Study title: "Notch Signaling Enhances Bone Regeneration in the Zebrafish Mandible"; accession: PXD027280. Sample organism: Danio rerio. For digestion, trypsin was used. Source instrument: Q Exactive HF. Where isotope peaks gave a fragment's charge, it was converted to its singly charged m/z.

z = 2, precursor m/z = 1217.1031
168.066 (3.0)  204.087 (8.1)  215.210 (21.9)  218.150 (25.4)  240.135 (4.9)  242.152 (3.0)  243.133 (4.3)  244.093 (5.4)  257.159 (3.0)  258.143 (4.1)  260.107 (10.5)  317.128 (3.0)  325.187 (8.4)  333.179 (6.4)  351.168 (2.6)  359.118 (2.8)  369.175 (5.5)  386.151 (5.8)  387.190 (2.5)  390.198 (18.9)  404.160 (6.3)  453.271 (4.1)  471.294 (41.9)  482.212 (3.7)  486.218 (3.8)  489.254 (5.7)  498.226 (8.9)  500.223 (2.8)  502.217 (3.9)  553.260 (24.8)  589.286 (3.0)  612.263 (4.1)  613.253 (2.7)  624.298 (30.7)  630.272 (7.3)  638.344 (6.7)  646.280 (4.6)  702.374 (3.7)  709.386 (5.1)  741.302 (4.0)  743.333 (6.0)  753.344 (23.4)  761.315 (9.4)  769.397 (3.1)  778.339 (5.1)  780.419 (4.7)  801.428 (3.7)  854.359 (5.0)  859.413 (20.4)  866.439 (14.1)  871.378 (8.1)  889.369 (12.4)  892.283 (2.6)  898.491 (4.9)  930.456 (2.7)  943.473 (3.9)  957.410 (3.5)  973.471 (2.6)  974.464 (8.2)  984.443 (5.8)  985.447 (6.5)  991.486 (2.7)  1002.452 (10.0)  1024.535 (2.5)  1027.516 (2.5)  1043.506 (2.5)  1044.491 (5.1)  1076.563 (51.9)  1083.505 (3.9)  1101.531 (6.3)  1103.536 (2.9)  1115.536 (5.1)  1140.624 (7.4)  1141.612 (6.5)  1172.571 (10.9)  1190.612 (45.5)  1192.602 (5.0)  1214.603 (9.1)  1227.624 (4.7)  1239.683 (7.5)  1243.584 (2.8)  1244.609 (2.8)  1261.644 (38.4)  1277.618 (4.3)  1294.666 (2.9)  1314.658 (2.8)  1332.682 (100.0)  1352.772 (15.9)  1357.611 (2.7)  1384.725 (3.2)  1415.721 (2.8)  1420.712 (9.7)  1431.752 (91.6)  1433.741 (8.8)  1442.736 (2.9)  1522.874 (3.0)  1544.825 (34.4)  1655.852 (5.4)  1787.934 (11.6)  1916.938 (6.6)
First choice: MQGSLEDQIVAANPLLEAYGN(deam)AK - 0.99
PTMs: deamidation on N21
Mass error: +0.9 ppm
Explained intensity: 67%
Bonds covered: 19 of 22
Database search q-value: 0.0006
From protein: Myosin heavy chain, fast skeletal muscle (myhz1.1l, A0A8M9PJW6)
Protein positions: 214-236
Taxon: Danio rerio
Residues whose order the peaks leave open: M1-Q2, P14-L15, A22-K23
Annotated peaks: y2 +AK = 218.150; y3 +N(deam) = 333.179; y4 +G = 390.198; y5 +Y = 553.260; y6 +A = 624.298; y7 +E = 753.344; y8 +L = 866.439; y10 +PL = 1076.563; y11 +N = 1190.612; y12 +A = 1261.644; y13 +A = 1332.682; y14 +V = 1431.752; y15 +I = 1544.825; y17 +DQ = 1787.934; y18 +E = 1916.938; b2 +MQ = 260.107; b3 +G = 317.128; b4 +S = 404.160; b6 +LE = 646.280; b7 +D = 761.315; b8 +Q = 889.369; b9 +I = 1002.452; b10 +V = 1101.531; b11 +A = 1172.571; b12 +A = 1243.584; y12-NH3 = 1244.609; y13-H2O = 1314.658; y16-NH3 = 1655.852; b4-H2O = 386.151; b5-NH3 = 500.223; b8-H2O = 871.378; b9-H2O = 984.443; b9-NH3 = 985.447; b10-H2O = 1083.505; a9 = 974.464; GSL-H2O internal = 240.135; QI internal = 242.152; LE internal = 243.133; DQ internal = 244.093; GSL internal = 258.143; NPL internal = 325.187; GSLE internal = 387.190; PLLE internal = 453.271; LEDQ internal = 486.218